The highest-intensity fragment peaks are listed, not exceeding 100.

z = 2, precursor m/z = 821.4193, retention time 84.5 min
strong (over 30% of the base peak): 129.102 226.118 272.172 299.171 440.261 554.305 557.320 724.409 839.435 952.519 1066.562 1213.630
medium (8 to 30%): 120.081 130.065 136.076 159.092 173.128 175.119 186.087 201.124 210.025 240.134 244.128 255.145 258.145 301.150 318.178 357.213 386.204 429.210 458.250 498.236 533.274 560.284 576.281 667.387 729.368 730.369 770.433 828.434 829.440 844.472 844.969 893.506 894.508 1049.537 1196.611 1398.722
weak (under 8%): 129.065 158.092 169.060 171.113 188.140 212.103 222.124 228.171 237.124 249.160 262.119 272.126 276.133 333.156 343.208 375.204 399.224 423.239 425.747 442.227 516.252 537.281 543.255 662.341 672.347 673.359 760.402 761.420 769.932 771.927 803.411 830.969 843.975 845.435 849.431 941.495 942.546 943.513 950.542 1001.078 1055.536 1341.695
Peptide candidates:
1) (+43.01)-SLGQFNLDGINPAPR [90%]
Modifications: carbamylation on the N-terminus; Molecular formula: C71H112N22O23; Calculated mass: 1640.8271 Da; Mass error: -1.8 ppm; Neutral mass: 1640.824 Da
Annotation: {"120.081": "immonium F", "158.092": "y1-NH3", "171.113": "internal-LG", "175.119": "y1", "186.087": "internal-GQ", "212.103": "internal-NP", "226.118": "b2-H2O", "244.128": "b2", "255.145": "y2-NH3", "262.119": "internal-FN", "272.172": "y2", "276.133": "internal-QF", "299.171": "internal-LGQ", "301.150": "b3", "333.156": "internal-GQF", "343.208": "y3", "375.204": "internal-FNL", "399.224": "internal-LDGI", "423.239": "y4-NH3", "429.210": "b4", "440.261": "y4", "537.281": "y5-NH3", "554.305": "y5", "576.281": "b5", "662.341": "y12-H2O^2", "667.387": "y6", "724.409": "y7", "803.411": "b7", "839.435": "y8", "952.519": "y9", "1049.537": "y10-NH3", "1066.562": "y10", "1196.611": "y11-NH3", "1213.630": "y11", "1341.695": "y12", "1398.722": "y13"}

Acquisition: Digestion: trypsin. These spectra were measured on Q Exactive Plus.